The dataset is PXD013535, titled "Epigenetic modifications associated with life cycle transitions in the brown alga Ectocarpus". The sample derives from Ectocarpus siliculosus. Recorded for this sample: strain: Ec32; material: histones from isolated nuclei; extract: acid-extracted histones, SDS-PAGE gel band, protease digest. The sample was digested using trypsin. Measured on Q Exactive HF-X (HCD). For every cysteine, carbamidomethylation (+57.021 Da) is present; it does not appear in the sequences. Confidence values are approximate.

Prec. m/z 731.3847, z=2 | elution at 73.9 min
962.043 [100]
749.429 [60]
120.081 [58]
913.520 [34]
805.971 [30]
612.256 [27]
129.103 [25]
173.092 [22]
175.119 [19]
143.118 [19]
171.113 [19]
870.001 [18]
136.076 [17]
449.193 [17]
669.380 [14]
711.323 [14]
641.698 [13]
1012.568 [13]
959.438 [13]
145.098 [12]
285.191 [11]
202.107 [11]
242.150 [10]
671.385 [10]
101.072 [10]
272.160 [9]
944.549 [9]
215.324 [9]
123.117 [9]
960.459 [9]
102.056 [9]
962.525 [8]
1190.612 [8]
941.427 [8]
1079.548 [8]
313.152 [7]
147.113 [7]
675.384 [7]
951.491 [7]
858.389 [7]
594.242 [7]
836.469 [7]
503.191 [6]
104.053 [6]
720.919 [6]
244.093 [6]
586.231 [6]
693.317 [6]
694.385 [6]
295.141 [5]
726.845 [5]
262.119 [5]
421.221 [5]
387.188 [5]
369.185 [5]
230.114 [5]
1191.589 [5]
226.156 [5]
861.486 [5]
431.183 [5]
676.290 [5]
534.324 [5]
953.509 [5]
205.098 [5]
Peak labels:
mz,ion
102.056,E immonium
104.053,M immonium
129.103,y1-H2O+
145.098,a2+
147.113,y1+
173.092,b2+
272.160,b3+
387.188,b4+
944.549,y10+
1190.612,y12+
Call: TAVDMGTAAIAELAK
Match probability: 0.90
Modified residues: none
Calculated mass: 1460.7545 Da
Precursor mass error: +0.3 ppm
Matched intensity: 13%
Bond coverage: 5 of 14
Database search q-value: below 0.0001
Protein match: 4-hydroxy-tetrahydrodipicolinate synthase (Esi_0312_0024, D7FWT1)
Protein's organism: Ectocarpus siliculosus
Precursor neutral mass: 1460.755 Da
Order not fixed by the main ion series: T1-A2, G6-A14
Likely also present: FGGALDKAAEMFTQGADEGADAAEYVKR/4 at m/z 730.34, with y1+ 175.119, b2+ 205.098, b3+ 262.119, y5+ 694.385, y7+ 836.469, y8+ 951.491, y10+ 1079.548